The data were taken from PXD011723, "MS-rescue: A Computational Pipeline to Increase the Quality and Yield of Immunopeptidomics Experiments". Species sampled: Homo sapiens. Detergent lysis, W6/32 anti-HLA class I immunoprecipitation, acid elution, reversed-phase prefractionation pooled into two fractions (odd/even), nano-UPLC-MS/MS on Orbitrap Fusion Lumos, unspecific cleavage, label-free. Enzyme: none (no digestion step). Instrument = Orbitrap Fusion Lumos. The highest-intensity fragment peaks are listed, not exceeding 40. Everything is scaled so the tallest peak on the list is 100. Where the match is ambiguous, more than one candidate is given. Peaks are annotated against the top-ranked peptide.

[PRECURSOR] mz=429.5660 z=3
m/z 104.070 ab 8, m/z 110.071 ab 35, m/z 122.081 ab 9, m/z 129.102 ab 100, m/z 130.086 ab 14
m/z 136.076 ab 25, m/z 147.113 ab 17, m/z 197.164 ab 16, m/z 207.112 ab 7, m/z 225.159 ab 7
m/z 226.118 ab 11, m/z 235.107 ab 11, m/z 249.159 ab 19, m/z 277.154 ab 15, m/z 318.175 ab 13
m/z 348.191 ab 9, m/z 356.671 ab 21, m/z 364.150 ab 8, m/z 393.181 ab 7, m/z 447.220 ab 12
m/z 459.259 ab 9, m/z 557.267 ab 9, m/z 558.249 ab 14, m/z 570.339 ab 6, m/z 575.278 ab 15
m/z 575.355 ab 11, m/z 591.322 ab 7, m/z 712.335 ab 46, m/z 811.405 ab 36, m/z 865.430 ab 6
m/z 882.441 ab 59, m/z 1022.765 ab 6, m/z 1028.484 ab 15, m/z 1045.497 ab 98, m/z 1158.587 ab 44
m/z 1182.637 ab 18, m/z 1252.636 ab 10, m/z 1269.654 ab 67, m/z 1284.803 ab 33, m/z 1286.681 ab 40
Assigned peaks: 147.113 y1 +K; 318.175 y3 +GN; 447.220 y4 +E; 575.278 y5 +Q; 712.335 y6 +H; 356.671 y6^2; 811.405 y7 +V; 882.441 y8 +A; 1045.497 y9 +Y; 1158.587 y10 +L; 575.355 b5; 129.102 y1-18; 130.086 y1-17; 557.267 y5-18; 558.249 y5-17; 1028.484 y9-17; 225.159 b2-17; 459.259 b4-17; 1286.681 precursor; 207.112 int. YA-28; 235.107 int. YA; 249.159 int. LY-28; 277.154 int. LY; 348.191 int. LYA; 110.071 Imm-H; 136.076 Imm-Y
Call: KLYAVHQEGNK
ID confidence: 99%
Lower-ranked matches: n/a
Elemental formula: C57H91N17O17
Calculated mass: 1285.6779 Da
Precursor error: -1.3 ppm
Intensity explained: 77%
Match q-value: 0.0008
Protein: T-complex protein 1 subunit theta (CCT8, P50990)
Residues: 466-476